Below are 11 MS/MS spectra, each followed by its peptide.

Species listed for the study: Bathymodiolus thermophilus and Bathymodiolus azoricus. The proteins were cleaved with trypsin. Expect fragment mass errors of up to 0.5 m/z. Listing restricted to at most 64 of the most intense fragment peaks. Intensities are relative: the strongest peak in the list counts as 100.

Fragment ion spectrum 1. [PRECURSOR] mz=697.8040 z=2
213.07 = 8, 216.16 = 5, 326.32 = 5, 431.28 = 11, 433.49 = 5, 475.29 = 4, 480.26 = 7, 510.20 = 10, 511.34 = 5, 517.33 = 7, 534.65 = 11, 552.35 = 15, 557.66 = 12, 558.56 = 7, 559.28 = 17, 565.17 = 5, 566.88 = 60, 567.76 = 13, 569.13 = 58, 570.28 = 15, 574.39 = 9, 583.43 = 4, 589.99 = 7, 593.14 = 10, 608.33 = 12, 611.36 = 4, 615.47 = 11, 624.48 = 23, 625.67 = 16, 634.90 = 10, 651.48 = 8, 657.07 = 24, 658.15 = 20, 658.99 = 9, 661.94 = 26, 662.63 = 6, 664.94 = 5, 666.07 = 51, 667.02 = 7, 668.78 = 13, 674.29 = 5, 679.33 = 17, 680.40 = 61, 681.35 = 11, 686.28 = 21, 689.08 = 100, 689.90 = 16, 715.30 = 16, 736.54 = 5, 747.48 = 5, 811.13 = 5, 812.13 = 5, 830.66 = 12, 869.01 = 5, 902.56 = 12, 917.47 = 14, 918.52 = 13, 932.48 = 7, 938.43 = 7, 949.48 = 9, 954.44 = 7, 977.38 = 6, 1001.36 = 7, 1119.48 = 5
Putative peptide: FDNTSDM(ox)HGNIK - secure, 98%
Mass error: +0.2 ppm
Bond coverage: 6 of 11
Fragment ions: 689.08 [parent-H2O²⁺], 680.40 [b6], 566.88 [y10²⁺], 624.48 [y11²⁺], 715.30 [y6], 917.47 [y8], 830.66 [y7], 681.35 [b6 iso1], 431.28 [y4], 565.17 [b5]

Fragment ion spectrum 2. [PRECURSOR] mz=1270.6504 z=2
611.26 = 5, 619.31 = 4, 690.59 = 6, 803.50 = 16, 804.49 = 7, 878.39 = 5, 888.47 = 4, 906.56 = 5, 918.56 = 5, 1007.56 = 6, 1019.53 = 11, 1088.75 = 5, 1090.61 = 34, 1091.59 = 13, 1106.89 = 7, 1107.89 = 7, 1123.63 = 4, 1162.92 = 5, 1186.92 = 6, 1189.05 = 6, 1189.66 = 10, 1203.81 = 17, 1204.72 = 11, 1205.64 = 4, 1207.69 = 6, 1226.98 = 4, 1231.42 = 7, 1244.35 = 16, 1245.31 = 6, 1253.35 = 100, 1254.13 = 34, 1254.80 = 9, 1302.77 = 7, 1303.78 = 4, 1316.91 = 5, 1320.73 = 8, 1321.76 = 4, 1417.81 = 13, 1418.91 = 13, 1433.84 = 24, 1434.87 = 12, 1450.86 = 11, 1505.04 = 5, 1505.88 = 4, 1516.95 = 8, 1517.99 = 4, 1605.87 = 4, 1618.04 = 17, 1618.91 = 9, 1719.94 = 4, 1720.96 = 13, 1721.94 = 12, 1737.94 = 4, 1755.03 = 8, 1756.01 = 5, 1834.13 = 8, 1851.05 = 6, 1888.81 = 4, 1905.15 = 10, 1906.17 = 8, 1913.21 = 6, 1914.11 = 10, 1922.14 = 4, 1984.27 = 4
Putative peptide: QAQTQAGTHTVTIIATDIAGNTAEK - secure, 99%
Mass error: -0.6 ppm
Bond coverage: 13 of 24
Fragment ions: 1090.61 [y11], 1433.84 [b14-NH3], 1618.04 [y16], 1203.81 [y12], 803.50 [y8], 1720.96 [b17-NH3], 1418.91 [y14 iso1], 1091.59 [y11 iso1], 1417.81 [y14], 1434.87 [b14-NH3 iso1], 1721.94 [b17-NH3 iso1], 1204.72 [y12 iso1], 1450.86 [b14], 1019.53 [y10], 1905.15 [b19-NH3], 1618.91 [y16 iso1], 1516.95 [y15], 1320.73 [b13-NH3], 1906.17 [b19-NH3 iso1], 1755.03 [y17], 1834.13 [b18-NH3], 804.49 [y8 iso1], 1851.05 [b18], 1007.56 [b10-NH3], 1207.69 [b12-NH3], 1913.21 [y19], 918.56 [y9], 1316.91 [y13], 1756.01 [y17 iso1], 611.26 [b6-NH3], 906.56 [b9-NH3], 1123.63 [b11], 1922.14 [b19], 619.31 [y6], 1517.99 [y15 iso1], 1605.87 [b16-NH3], 1321.76 [b13-NH3 iso1], 1719.94 [b17-H2O]

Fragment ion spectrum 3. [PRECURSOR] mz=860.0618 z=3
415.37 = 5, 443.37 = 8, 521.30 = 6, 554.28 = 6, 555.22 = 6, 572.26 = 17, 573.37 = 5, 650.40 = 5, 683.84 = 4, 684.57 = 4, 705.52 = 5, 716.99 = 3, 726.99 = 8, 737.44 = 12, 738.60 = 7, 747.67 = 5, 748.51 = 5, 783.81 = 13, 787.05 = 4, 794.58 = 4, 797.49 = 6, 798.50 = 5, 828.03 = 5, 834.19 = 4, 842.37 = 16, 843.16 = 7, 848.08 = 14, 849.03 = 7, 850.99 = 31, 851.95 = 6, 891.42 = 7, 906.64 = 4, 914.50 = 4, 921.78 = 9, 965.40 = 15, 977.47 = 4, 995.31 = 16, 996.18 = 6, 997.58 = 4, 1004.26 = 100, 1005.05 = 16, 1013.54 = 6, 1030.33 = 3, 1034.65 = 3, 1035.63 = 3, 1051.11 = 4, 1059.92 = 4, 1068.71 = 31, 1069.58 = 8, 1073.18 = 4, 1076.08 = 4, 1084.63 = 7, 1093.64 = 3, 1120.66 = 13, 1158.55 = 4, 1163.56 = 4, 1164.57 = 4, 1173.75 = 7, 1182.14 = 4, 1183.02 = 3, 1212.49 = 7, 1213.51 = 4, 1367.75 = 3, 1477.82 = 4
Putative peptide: SQNIEPQSEAQGSEQDLSESLSSK - secure, 99%
Mass error: -1.6 ppm
Bond coverage: 14 of 23
Fragment ions: 1004.26 [y19²⁺], 1068.71 [y20²⁺], 572.26 [b5], 965.40 [y9], 848.08 [y16²⁺], 783.81 [y15²⁺], 1120.66 [b21-H2O²⁺], 737.44 [y7], 921.78 [b17²⁺], 443.37 [b4], 1212.49 [b11], 738.60 [y7 iso1], 891.42 [y17²⁺], 1084.63 [b10], 554.28 [b5-H2O], 797.49 [b7], 521.30 [y5], 1013.54 [b9], 573.37 [b5 iso1], 650.40 [y6], 1073.18 [b20²⁺], 683.84 [y13²⁺], 1213.51 [b11 iso1], 1182.14 [y22²⁺], 1093.64 [y10]

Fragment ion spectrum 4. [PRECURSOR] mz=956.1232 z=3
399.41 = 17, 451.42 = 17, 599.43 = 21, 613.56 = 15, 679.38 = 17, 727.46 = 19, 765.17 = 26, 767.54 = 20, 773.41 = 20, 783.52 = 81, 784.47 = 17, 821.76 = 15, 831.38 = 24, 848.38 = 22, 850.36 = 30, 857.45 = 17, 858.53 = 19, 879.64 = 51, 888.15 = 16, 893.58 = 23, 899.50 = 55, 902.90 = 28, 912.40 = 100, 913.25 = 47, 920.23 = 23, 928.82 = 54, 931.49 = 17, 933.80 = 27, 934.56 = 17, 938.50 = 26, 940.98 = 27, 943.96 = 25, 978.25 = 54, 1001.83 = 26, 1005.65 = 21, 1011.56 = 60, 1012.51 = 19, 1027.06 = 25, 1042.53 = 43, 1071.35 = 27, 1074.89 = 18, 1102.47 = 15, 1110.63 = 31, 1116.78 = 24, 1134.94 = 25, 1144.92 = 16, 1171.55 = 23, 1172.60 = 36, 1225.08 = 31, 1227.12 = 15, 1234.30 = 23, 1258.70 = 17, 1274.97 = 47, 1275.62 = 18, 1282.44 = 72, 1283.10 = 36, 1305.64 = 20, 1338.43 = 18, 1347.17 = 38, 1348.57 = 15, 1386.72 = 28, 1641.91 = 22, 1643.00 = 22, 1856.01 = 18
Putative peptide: EGVITVEEGSGLNNELDVVEGM(ox)QFER - probable, 90%
Mass error: +4.9 ppm
Bond coverage: 15 of 25
Fragment ions: 912.40 [y7], 783.52 [y6], 1282.44 [b24²⁺], 1011.56 [y8], 928.82 [b18²⁺], 978.25 [b19²⁺], 913.25 [y7 iso1], 1042.53 [b20²⁺], 1110.63 [y9], 933.80 [y16²⁺], 1071.35 [b21²⁺], 765.17 [b15²⁺], 1134.94 [y20²⁺], 1171.55 [b12], 1641.91 [b16], 848.38 [y14²⁺], 1643.00 [b16 iso1], 1005.65 [y18²⁺], 599.43 [b6], 1012.51 [y8 iso1], 1856.01 [b18], 857.45 [b8], 399.41 [b4], 451.42 [y3], 784.47 [y6 iso1], 1144.92 [b22²⁺], 613.56 [y10²⁺], 821.76 [b16²⁺]

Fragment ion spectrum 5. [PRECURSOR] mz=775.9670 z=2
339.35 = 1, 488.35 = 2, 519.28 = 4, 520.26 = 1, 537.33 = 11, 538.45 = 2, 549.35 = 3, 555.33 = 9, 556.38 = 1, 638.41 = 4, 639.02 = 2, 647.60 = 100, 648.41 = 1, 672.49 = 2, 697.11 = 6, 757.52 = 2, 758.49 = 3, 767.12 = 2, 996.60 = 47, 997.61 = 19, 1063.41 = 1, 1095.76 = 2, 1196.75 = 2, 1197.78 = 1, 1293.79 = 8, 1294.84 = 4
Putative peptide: GTVPTVPNLALSILR - secure, 99%
Mass error: +0.2 ppm
Bond coverage: 5 of 14
Fragment ions: 647.60 [y12²⁺], 996.60 [y9], 997.61 [y9 iso1], 537.33 [b6-H2O], 555.33 [b6], 1293.79 [y12], 697.11 [y13²⁺], 638.41 [y12-H2O²⁺], 1294.84 [y12 iso1], 488.35 [y4], 767.12 [parent-H2O²⁺], 672.49 [y6], 538.45 [b6-H2O iso1], 556.38 [b6 iso1]

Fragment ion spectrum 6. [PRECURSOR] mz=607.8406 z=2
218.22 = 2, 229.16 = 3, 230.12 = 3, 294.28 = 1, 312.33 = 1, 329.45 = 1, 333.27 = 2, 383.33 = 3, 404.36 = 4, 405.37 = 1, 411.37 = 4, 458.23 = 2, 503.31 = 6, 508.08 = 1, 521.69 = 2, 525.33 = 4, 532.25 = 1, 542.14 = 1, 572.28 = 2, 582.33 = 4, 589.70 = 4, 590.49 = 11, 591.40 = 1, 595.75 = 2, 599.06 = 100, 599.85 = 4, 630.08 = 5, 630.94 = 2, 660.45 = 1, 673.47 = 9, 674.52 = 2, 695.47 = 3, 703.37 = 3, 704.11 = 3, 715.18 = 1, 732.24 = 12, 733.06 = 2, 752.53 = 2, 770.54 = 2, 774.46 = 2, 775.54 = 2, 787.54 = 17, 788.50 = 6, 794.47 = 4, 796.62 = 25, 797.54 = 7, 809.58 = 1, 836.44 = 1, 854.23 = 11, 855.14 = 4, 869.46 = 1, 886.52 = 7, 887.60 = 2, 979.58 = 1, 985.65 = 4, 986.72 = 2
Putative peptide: QTVVNGLVADAK - secure, 99%
Mass error: -0.0 ppm
Bond coverage: 8 of 11
Fragment ions: 599.06 [parent-H2O²⁺], 787.54 [y8], 673.47 [y7], 886.52 [y9], 503.31 [y5], 788.50 [y8 iso1], 404.36 [y4], 525.33 [b5-NH3], 411.37 [b4-NH3], 582.33 [b6-NH3], 794.47 [b8-NH3], 985.65 [y10], 695.47 [b7-NH3], 333.27 [y3], 986.72 [y10 iso1], 674.52 [y7 iso1], 887.60 [y9 iso1], 218.22 [y2], 405.37 [y4 iso1]

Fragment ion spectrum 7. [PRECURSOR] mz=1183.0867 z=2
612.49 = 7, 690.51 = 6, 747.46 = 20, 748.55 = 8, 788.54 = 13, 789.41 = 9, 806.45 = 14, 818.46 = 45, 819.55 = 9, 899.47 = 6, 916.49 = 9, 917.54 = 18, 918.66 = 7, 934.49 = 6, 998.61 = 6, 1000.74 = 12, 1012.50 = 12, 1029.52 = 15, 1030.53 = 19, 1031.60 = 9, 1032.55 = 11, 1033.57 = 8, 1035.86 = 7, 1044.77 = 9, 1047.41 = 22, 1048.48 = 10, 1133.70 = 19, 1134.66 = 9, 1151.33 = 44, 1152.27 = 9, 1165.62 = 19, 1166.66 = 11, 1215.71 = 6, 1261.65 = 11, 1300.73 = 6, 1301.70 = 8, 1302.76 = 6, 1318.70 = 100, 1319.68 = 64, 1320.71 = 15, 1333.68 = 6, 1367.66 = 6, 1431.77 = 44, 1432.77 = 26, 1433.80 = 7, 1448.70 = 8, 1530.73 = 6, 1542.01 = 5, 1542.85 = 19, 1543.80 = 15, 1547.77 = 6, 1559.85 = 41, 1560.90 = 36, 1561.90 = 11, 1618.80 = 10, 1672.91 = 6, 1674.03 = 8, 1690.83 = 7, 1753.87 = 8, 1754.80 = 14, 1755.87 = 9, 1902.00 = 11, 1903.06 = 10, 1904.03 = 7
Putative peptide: NYSVNDIQIGQTDVAGNSSGVVK - secure, 99%
Mass error: +1.3 ppm
Bond coverage: 13 of 22
Fragment ions: 1318.70 [y14], 1319.68 [y14 iso1], 818.46 [y9], 1431.77 [y15], 1559.85 [y16], 1560.90 [y16 iso1], 1432.77 [y15 iso1], 1047.41 [b9], 747.46 [y8], 1030.53 [b9-NH3], 1133.70 [y12], 1542.85 [y16-NH3], 917.54 [y10], 1029.52 [b9-H2O], 1543.80 [y16-NH3 iso1], 806.45 [b7], 788.54 [b7-H2O], 1902.00 [y19], 1032.55 [y11], 1261.65 [y13], 1618.80 [b15], 1903.06 [y19 iso1], 1048.48 [b9 iso1], 916.49 [b8-H2O], 1134.66 [y12 iso1], 819.55 [y9 iso1], 1044.77 [y21²⁺], 1031.60 [b9-NH3 iso1], 1033.57 [y11 iso1], 748.55 [y8 iso1], 1448.70 [b13], 1301.70 [y14-NH3], 918.66 [y10 iso1], 899.47 [y10-H2O], 1333.68 [b12], 1300.73 [y14-H2O], 1302.76 [y14-NH3 iso1], 1547.77 [b14], 690.51 [y7], 934.49 [b8], 1215.71 [b11-NH3], 1530.73 [b14-NH3], 1672.91 [y17]

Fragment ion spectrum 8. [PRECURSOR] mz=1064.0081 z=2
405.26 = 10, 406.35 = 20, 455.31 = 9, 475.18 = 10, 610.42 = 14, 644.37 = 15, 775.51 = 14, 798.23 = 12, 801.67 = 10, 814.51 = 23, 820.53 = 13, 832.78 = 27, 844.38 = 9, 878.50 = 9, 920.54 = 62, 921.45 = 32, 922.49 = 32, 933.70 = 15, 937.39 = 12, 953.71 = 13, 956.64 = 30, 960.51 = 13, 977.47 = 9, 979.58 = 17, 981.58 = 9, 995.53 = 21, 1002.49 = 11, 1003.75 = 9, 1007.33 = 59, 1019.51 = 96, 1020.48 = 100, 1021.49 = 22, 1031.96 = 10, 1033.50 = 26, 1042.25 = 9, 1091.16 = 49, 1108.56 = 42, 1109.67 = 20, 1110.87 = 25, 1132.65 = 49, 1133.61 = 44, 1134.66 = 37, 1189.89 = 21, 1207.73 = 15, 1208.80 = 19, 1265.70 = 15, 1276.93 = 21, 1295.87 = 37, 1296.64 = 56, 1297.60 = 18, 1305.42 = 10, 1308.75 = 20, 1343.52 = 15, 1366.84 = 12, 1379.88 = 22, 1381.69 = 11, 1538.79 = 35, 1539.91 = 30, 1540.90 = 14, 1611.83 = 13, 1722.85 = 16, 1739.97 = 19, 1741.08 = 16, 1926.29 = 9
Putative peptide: SSDVSLGDAYIVTADDISNGK - secure, 99%
Mass error: +0.1 ppm
Bond coverage: 10 of 20
Fragment ions: 1020.48 [y20²⁺], 1019.51 [y10], 920.54 [y9], 1132.65 [y11], 1133.61 [y11 iso1], 1108.56 [b11], 1295.87 [y12], 1538.79 [y15], 921.45 [y9 iso1], 1539.91 [y15 iso1], 814.51 [b9-H2O], 1379.88 [b14], 995.53 [b10], 1109.67 [b11 iso1], 1308.75 [b13], 1722.85 [b17], 1207.73 [b12], 1366.84 [y13], 1002.49 [y10-NH3], 405.26 [y4], 977.47 [b10-H2O]

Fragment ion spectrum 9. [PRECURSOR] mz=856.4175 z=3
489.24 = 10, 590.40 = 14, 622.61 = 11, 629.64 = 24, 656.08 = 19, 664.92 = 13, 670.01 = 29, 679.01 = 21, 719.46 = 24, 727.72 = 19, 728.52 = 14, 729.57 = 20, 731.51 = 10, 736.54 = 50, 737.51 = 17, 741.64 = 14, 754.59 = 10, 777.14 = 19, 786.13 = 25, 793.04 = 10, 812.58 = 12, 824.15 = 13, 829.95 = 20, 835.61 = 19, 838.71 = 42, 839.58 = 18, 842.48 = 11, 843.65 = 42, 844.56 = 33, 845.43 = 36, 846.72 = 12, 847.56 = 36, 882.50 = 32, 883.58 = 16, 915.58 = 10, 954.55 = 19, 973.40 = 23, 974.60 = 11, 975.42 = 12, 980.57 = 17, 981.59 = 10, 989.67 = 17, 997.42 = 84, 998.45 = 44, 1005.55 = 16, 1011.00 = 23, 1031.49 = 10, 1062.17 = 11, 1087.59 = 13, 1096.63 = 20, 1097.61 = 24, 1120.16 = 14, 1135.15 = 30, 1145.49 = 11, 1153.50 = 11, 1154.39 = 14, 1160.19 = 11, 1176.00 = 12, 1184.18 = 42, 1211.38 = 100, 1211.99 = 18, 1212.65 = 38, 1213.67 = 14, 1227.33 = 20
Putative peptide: ISEDGTKLELNGVDVDYETNIDK - secure, 99%
Mass error: +0.8 ppm
Bond coverage: 13 of 22
Fragment ions: 1211.38 [b22²⁺], 997.42 [y8], 736.54 [b14²⁺], 998.45 [y8 iso1], 1184.18 [y21²⁺], 843.65 [b16²⁺], 882.50 [y7], 786.13 [b15²⁺], 629.64 [b12²⁺], 719.46 [y6], 679.01 [b13²⁺], 1096.63 [y9], 656.08 [y11²⁺ or y17³⁺], 777.14 [b15-H2O²⁺], 989.67 [b18²⁺], 980.57 [b18-H2O²⁺ or y8-NH3], 883.58 [y7 iso1], 741.64 [y13²⁺], 590.40 [y5], 1062.17 [y19²⁺], 731.51 [b7], 489.24 [y4]

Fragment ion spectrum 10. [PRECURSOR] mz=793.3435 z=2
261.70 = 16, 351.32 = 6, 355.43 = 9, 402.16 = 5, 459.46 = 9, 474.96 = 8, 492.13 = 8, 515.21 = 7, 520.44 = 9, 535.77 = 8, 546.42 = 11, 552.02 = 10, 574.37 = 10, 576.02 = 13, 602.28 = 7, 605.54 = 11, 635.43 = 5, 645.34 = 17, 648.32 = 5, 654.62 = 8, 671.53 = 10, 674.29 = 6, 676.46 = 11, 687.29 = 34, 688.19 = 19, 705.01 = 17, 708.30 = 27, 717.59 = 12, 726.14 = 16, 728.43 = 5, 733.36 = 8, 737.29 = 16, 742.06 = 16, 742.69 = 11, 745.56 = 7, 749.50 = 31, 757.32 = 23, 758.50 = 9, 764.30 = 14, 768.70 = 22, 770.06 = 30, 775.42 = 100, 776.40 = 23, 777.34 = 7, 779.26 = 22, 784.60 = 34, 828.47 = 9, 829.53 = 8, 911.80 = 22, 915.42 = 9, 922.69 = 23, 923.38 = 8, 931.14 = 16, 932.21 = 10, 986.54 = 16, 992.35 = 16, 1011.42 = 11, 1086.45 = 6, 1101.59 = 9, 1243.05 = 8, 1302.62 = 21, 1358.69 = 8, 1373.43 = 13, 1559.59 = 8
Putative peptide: VIADSNASSM(ox)QDM(ox)GK - secure, 99%
Mass error: -2.2 ppm
Bond coverage: 6 of 14
Fragment ions: 687.29 [y13²⁺], 784.60 [parent-H2O²⁺], 1302.62 [y12], 986.54 [y9], 992.35 [b10], 1373.43 [y13], 671.53 [b7], 828.47 [y7 or b9-NH3], 915.42 [y8], 351.32 [y3]

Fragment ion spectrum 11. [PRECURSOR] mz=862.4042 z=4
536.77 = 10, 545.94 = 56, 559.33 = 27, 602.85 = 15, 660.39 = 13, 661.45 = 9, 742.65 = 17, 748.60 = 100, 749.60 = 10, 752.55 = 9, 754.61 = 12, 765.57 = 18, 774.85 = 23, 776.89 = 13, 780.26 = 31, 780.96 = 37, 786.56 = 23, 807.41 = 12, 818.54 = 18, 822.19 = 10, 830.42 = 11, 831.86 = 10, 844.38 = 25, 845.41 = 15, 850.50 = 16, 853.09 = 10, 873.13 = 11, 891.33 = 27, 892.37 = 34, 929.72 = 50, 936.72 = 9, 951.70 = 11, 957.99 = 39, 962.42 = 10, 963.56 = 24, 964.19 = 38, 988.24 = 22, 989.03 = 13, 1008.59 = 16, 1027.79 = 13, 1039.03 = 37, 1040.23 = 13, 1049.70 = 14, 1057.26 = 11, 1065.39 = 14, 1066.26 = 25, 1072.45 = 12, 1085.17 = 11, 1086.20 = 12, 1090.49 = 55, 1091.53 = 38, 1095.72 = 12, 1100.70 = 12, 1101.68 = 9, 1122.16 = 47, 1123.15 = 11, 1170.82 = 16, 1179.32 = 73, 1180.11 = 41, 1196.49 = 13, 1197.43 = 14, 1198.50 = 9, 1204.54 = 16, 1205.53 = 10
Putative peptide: YYIHSDSEALEHNANLGTNLNPGEFTPWEK - secure, 99%
Mass error: +0.7 ppm
Bond coverage: 11 of 29
Fragment ions: 748.60 [b20³⁺], 1179.32 [b10 or b21²⁺], 545.94 [y9²⁺], 1090.49 [y9], 929.72 [b16²⁺ or b25³⁺], 1122.16 [b20²⁺], 957.99 [b17²⁺], 1091.53 [y9 iso1], 780.26 [b13²⁺], 559.33 [y4], 1066.26 [b9], 1204.54 [y10], 1008.59 [b18²⁺], 602.85 [y10²⁺], 1065.39 [b19²⁺], 660.39 [y5], 807.41 [y6], 1072.45 [y9-H2O], 873.13 [b15²⁺], 1205.53 [y10 iso1]